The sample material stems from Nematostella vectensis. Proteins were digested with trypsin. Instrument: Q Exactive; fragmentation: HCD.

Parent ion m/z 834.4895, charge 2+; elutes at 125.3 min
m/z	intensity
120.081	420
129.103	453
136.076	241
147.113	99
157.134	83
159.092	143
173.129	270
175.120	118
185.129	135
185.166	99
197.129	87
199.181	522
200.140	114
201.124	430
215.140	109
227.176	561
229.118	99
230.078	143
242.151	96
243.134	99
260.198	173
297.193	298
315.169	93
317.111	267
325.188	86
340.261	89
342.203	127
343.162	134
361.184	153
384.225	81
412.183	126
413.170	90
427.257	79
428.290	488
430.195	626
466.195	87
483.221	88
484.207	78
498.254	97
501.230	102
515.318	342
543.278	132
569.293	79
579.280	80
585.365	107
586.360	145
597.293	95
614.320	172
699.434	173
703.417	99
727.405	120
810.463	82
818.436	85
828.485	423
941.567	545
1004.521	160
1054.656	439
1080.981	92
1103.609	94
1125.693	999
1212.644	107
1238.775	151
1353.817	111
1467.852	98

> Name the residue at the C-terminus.
That is leucine or isoleucine (L/I).

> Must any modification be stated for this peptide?
No, none.

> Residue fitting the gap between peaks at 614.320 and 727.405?
Gap: 113.085 | Match: leucine or isoleucine (L/I) | Residue mass: 113.084

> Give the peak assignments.
y2 260.198; y4 428.290; y5 515.318; y6 586.360; y7 699.434; y8 828.485; y9 941.567; y10 1054.656; y11 1125.693; y12 1238.775; y13 1353.817; y14 1467.852; b2 201.124; b3 315.169; b4 430.195; b5 543.278; b6 614.320; b7 727.405; y8-H2O 810.463; b4-H2O 412.183; b4-NH3 413.170; b6-NH3 597.293; a2 173.129; IA-CO internal 157.134; IA internal 185.129; LI-CO internal 199.181; AK internal 200.140; IE-CO internal 215.140; LI internal 227.176; DI internal 229.118; ND internal 230.078; IE internal 243.134; PAK internal 297.193; SND internal 317.111; NDI internal 343.162; SPAK internal 384.225; ALIE internal 427.257

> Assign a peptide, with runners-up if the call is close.
LSNDIALIELASPAKL, probability 0.99

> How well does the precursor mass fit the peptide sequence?
The computed m/z is 834.4825; the error is therefore +8.3 ppm.